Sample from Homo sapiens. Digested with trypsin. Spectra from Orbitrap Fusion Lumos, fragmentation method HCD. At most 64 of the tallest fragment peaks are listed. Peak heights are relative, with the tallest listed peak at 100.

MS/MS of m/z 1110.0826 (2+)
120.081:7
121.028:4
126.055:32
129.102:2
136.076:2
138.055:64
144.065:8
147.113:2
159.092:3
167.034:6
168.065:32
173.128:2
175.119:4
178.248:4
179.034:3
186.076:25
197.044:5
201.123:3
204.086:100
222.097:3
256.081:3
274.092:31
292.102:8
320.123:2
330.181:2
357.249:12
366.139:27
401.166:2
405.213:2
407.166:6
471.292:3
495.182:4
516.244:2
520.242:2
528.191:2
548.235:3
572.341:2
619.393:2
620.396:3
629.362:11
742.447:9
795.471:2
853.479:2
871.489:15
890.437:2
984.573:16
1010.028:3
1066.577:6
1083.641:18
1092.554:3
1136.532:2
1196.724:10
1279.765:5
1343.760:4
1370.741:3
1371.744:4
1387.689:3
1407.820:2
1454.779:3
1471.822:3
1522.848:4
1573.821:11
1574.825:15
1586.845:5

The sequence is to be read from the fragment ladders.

The precursor m/z of 1110.0826 at charge 2+ translates to a neutral mass of 2218.151 Da.

With water plus a proton (19.018) as the starting point, the y ladder from the C-terminus reads:
y1 147.113: +128.095 = K
y3 357.249: +210.136 = possibly L/I + P (order not shown)
y4 471.292: +114.043 = N
y5 572.341: +101.049 = T
y6 629.362: +57.021 = G
y7 742.447: +113.085 = L/I
y8 871.489: +129.042 = E
y9 984.573: +113.084 = L/I
y10 1083.641: +99.068 = V
y11 1196.724: +113.083 = L/I
y12 1343.760: +147.036 = M(+15.99)
y13 1471.822: +128.062 = Q
y14 1586.845: +115.023 = tentatively D
From the final y ion to the whole peptide (MH+): 632.31 = residues not identified by this step

b ladder (N-terminus first), start = proton (1.007):
b2 201.123: +200.116 = possibly L/I + S, or T + V (order not shown)
b? 520.242: +319.119 = residues not identified by this step
b? 1136.532: +616.290 = residues not identified by this step

The complement of y 1586.845 lies 113.08 from b 520.242: L/I

From these steps alone: {200.116}{319.119}L{115.023}QM[+15.9949]LVLELGTN{210.136}K. L stands for leucine or isoleucine, which have the same mass.

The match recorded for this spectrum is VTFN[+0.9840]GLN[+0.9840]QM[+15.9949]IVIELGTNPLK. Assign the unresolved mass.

200.116: VT, 200.116 by calculation
319.119: FN[+0.9840]G, 319.117 by calculation
115.023: N[+0.9840], 115.027 by calculation
210.136: PL, 210.137 by calculation
Its calculated mass is 2218.156 Da, and the precursor gives 2218.151.

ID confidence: 95%
Annotated peaks: 147.113 = y1 | 357.249 = y3 | 471.292 = y4 | 572.341 = y5 | 629.362 = y6 | 742.447 = y7 | 871.489 = y8 | 984.573 = y9 | 1083.641 = y10 | 1196.724 = y11 | 1343.760 = y12 | 1471.822 = y13 | 1586.845 = y14 | 1010.028 = y18^2 | 201.123 = b2 | 520.242 = b5 | 1136.532 = b10 | 129.102 = y1-H2O | 853.479 = y8-H2O | 1279.765 = y12-CH4SO | 1407.820 = y13-CH4SO | 1522.848 = y14-CH4SO | 330.181 = b3-H2O | 173.128 = a2 | 320.123 = FN[+0.9840]G internal | 401.166 = N[+0.9840]GLN[+0.9840] internal | 120.081 = immonium F